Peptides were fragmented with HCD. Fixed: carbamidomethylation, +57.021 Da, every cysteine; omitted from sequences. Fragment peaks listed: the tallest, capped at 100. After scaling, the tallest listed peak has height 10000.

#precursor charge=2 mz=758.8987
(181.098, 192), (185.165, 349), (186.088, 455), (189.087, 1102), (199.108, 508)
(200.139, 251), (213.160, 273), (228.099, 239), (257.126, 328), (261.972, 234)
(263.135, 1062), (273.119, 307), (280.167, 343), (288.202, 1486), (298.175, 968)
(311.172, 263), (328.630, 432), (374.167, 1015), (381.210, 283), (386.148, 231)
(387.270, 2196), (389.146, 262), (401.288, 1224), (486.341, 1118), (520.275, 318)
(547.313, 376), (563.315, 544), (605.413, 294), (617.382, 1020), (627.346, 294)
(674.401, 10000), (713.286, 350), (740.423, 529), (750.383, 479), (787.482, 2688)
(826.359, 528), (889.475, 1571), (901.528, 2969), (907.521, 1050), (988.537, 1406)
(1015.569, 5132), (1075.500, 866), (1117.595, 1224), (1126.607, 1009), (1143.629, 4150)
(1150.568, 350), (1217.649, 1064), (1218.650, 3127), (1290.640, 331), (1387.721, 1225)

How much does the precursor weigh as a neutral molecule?
1515.783 Da, the result of (m/z minus 1.00728) times 2.

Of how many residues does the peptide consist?
The peptide has 14 residues.

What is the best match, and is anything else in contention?
TSGQQNNIGMVVIR 99%

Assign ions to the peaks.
[(185.165, "internal-VI-CO"), (186.088, "internal-GQ"), (189.087, "b(2)"), (213.160, "internal-VI"), (228.099, "b(3)-H2O"), (257.126, "internal-QQ"), (273.119, "internal-SGQ"), (288.202, "y(2)"), (374.167, "b(4)"), (387.270, "y(3)"), (486.341, "y(4)"), (617.382, "y(5)"), (674.401, "y(6)"), (713.286, "b(7)-NH3"), (750.383, "prec-NH3 2+"), (787.482, "y(7)"), (826.359, "b(8)-NH3"), (901.528, "y(8)"), (1015.569, "y(9)"), (1126.607, "y(10)-NH3"), (1143.629, "y(10)")]

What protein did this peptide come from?
Small nuclear ribonucleoprotein G (SNRPG, P62308), residues 50 to 63.

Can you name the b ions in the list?
b2 and b4.